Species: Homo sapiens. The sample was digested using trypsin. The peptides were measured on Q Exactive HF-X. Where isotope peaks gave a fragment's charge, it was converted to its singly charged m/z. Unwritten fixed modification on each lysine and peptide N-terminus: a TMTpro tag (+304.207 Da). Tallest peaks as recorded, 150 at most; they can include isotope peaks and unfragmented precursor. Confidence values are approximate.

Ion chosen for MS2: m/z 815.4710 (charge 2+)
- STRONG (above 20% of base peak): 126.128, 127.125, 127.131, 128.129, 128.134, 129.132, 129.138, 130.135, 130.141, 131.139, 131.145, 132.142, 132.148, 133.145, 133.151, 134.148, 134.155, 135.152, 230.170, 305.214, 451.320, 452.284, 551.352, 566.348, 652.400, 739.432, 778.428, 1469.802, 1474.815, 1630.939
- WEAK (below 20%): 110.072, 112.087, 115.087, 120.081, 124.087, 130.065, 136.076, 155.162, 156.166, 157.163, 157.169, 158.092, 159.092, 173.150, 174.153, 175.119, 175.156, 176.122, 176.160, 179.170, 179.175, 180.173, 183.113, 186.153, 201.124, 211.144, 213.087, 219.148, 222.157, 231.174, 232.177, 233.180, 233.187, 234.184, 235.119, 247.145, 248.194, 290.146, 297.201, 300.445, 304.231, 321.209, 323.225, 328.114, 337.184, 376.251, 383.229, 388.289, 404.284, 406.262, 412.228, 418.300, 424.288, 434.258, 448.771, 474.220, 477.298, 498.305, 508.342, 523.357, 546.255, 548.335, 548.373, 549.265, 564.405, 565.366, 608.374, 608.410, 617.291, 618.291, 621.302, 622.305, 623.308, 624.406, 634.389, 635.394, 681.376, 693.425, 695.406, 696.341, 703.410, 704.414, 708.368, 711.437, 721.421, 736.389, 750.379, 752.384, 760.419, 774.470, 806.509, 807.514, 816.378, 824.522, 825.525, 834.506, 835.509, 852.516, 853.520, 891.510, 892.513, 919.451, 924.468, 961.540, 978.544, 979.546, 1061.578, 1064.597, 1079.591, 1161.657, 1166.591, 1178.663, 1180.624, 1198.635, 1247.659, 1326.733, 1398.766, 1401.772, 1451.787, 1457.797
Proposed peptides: {"FVTSLPDDK": "99%"}
Modified residues: only the fixed ones; Bond coverage: 8 of 8; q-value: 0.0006; Neutral mass: 1628.927 Da
Peak annotations:
* 451.320 = y1
* 566.348 = y2
* 681.376 = y3
* 778.428 = y4
* 891.510 = y5
* 978.544 = y6
* 1079.591 = y7
* 1178.663 = y8
* 452.284 = b1
* 551.352 = b2
* 652.400 = b3
* 739.432 = b4
* 852.516 = b5
* 1064.597 = b7
* 548.335 = y2-H2O
* 760.419 = y4-H2O
* 1061.578 = y7-H2O
* 634.389 = b3-H2O
* 721.421 = b4-H2O
* 834.506 = b5-H2O
* 424.288 = a1
* 523.357 = a2
* 624.406 = a3
* 711.437 = a4
* 824.522 = a5
* 183.113 = int(VT-H2O)
* 201.124 = int(VT)
* 211.144 = int(LP)
* 213.087 = int(PD)
* 328.114 = int(PDD)
* 120.081 = immonium F
* 305.214 = whole tag
* 126.128 = tag reporter
* 127.125 = tag reporter
* 127.131 = tag reporter
* 128.129 = tag reporter
* 128.134 = tag reporter
* 129.132 = tag reporter
* 129.138 = tag reporter
* 130.135 = tag reporter
* 130.141 = tag reporter
* 131.139 = tag reporter
* 131.145 = tag reporter
* 132.142 = tag reporter
* 132.148 = tag reporter
* 133.145 = tag reporter
* 133.151 = tag reporter
* 134.148 = tag reporter
* 134.155 = tag reporter
* 135.152 = tag reporter